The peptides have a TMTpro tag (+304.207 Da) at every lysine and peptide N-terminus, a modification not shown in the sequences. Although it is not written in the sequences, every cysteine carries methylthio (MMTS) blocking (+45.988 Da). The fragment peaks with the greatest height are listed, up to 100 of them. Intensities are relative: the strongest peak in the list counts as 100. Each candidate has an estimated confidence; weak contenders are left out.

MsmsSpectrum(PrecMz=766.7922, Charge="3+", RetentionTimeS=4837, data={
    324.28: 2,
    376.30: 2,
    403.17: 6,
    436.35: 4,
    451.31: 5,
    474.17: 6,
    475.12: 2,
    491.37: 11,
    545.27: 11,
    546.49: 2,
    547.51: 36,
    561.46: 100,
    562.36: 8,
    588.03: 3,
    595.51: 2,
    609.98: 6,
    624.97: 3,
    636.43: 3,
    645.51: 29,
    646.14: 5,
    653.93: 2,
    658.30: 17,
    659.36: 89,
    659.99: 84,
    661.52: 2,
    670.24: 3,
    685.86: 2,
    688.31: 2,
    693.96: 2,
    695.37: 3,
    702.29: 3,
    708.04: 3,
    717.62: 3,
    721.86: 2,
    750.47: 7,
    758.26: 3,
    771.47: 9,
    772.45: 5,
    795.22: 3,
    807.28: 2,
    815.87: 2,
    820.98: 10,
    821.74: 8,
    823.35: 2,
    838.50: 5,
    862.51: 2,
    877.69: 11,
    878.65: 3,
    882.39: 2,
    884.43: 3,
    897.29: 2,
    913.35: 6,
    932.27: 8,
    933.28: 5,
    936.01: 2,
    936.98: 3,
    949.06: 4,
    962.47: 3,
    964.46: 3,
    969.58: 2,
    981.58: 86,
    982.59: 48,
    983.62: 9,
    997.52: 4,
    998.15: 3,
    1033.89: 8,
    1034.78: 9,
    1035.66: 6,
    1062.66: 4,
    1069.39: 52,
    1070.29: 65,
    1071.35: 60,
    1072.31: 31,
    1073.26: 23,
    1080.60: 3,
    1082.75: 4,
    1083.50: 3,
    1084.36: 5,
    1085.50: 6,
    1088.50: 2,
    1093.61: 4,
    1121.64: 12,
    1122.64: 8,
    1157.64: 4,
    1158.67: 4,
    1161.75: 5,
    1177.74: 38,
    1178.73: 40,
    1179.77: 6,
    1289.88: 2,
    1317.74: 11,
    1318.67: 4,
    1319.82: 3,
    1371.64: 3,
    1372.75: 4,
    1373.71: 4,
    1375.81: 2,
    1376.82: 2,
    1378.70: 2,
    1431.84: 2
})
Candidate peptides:
1. MKD(-h2o)GVPVPLIIAAGGGGR	80%
Measured neutral mass: 2297.355 Da
Interpreted peaks: y5 (403.17), y6 (474.17), y7 (545.27), y8 (658.30), y9 (771.47), y10 (884.43), y11 (981.58), y11 2+ (491.37), y12 (1080.60), y13 (1177.74), y17 2+ (932.27), b1 (436.35), b5 (1121.64), b5 2+ (561.46), b7 (1317.74), b7 2+ (659.36), b10 2+ (820.98), b11 2+ (877.69), b16 2+ (1033.89), y6 M+1 (475.12), y9 M+1 (772.45), y11 M+1 (982.59), b5 M+1 (1122.64), b7 M+1 (1318.67)

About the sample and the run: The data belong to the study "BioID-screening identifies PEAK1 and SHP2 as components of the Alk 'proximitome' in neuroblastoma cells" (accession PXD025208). Source organism: Homo sapiens. Sample details: strain: neuroblastoma cell line expressing inducible ALK-BirA*; material: cells; extract: streptavidin pull-down of biotinylated proteins. Protein digestion was performed with trypsin. MS instrument: Orbitrap Fusion Lumos | fragmentation: CID. Fragment masses are of low resolution, good to about 0.5 m/z.